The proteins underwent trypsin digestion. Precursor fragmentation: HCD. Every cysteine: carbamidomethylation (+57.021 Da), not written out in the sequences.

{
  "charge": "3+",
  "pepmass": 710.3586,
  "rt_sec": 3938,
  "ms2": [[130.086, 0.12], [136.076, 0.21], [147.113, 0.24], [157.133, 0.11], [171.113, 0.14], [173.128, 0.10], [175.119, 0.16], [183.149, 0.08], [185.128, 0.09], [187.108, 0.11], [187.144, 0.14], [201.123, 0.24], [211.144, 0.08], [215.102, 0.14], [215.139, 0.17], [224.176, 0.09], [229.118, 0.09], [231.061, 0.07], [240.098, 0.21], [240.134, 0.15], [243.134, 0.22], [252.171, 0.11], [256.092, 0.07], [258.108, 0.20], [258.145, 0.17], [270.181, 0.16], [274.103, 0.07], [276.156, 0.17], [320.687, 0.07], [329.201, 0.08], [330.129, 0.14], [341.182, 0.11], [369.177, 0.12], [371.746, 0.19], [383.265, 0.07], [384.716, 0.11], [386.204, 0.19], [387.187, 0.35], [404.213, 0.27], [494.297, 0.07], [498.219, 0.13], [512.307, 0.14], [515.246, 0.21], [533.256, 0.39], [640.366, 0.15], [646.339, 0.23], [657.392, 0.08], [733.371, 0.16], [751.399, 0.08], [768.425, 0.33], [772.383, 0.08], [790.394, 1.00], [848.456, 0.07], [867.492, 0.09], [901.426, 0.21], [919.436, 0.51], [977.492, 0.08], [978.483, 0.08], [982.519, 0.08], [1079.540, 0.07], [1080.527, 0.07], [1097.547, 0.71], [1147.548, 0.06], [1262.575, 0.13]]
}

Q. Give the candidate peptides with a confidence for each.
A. [Acetyl]-VKLEQQVDDLEGSLEQEK, very high, 99%

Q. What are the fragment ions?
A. 147.11 y1; 276.16 y2; 404.21 y3; 533.26 y4; 646.34 y5; 733.37 y6; 790.39 y7; 919.44 y8; 1147.55 y10; 1262.58 y11; 270.18 b2; 383.27 b3; 512.31 b4; 640.37 b5; 320.69 b5^2; 768.43 b6; 384.72 b6^2; 867.49 b7; 982.52 b8; 1097.55 b9; 130.09 y1-17; 258.15 y2-18; 386.20 y3-18; 387.19 y3-17; 515.25 y4-18; 772.38 y7-18; 901.43 y8-18; 252.17 b2-18; 494.30 b4-18; 751.40 b6-17; 1079.54 b9-18; 1080.53 b9-17; 173.13 internal SL-28; 187.11 internal VD-28; 201.12 internal SL; 215.10 internal VD; 215.14 internal LE-28; 229.12 internal DL; 231.06 internal DD; 240.10 internal EQ-18; 243.13 internal LE; 256.09 internal EGS-18; 258.11 internal EQ; 274.10 internal EGS; 330.13 internal VDD

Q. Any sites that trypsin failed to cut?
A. Missed after K2; count 1.

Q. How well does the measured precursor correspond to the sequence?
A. Computed m/z 710.3585, giving +0.2 ppm error.

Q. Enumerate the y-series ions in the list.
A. y1, y2, y3, y4, y5, y6, y7, y8, y10 and y11.